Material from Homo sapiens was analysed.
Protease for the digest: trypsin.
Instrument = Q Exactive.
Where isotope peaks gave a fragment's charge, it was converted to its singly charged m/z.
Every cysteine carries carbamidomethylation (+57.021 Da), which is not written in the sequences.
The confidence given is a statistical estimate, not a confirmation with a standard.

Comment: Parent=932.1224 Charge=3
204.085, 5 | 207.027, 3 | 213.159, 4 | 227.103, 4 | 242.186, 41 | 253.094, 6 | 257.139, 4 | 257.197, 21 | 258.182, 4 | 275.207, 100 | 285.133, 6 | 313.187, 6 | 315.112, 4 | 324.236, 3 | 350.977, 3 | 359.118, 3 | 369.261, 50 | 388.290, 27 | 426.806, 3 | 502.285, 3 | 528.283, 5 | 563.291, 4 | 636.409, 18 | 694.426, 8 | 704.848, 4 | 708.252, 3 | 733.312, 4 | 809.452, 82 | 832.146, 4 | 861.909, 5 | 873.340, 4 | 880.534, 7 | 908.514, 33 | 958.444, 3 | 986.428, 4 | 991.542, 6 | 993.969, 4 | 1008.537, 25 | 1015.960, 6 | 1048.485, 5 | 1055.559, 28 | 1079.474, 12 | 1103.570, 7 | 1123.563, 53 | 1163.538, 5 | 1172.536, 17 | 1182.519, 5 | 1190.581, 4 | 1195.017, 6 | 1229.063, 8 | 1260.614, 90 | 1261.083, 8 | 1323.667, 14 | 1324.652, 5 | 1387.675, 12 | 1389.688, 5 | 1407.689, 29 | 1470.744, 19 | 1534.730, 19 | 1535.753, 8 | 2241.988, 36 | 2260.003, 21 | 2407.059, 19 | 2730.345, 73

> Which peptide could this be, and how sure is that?
LVRPEVDVM[+15.9949]CTAFHDNEETFLKK (0.99)

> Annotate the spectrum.
b2 213.159
internal PE 227.103
internal LK 242.186
internal HD 253.094
internal FH-28 257.139
y2-18 257.197
y2-17 258.182
y2 275.207
internal FH 285.133
internal DNE 359.118
b3 369.261
y3 388.290
b9^2 528.283
y5 636.409
b6 694.426
b7 809.452
y14-17^2 861.909
b8 908.514
y8 1008.537
b9 1055.559
y9 1123.563
b20-18^2 1195.017
y10 1260.614
b12-64 1323.667
b12 1387.675
y11-18 1389.688
y11 1407.689
b13-64 1470.744
b13 1534.730
b19-18 2241.988
b19 2260.003
b20 2407.059